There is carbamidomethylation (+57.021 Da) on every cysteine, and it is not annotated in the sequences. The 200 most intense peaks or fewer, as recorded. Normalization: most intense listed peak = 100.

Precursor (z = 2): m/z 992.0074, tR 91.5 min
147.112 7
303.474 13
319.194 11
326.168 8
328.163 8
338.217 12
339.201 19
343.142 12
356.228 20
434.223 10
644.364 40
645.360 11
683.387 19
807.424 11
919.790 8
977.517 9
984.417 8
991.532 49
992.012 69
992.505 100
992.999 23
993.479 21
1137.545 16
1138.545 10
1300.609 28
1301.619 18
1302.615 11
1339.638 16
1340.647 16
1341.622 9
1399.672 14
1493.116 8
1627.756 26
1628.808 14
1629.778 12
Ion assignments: 147.11 y1, 319.19 y3, 326.17 PID internal, 328.16 PMV internal, 338.22 b3-18, 339.20 b3-17, 343.14 NPM internal, 356.23 b3, 434.22 y4, 644.36 y6, 683.39 b6, 807.42 y7, 977.52 y9, 1137.55 y10, 1138.55 y10+i, 1300.61 y11, 1301.62 y11+i, 1302.62 y11+2i, 1339.64 b11, 1340.65 b11+i, 1399.67 y12, 1627.76 y14
Suggested sequence: KLNPMVYCGLYPIDTAK (almost certain)
Modified residues: only the fixed ones
Monoisotopic mass: 1982.0005 Da
Precursor mass error: -0.1 ppm
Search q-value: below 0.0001
From protein: Elongation factor 4 (lepA, A0ABM5LZF6)
Residues whose order the peaks leave open: K1-N3, P4-M5, G9-L10, P12-I13, T15-A16

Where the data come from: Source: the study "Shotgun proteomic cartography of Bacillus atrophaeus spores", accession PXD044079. The biological material was derived from Bacillus atrophaeus ATCC 9372. The sample: strain: ATCC 9372; material: spores; extract: SDS-PAGE single band, trypsin digest. Digested with trypsin. MS used: Q Exactive HF.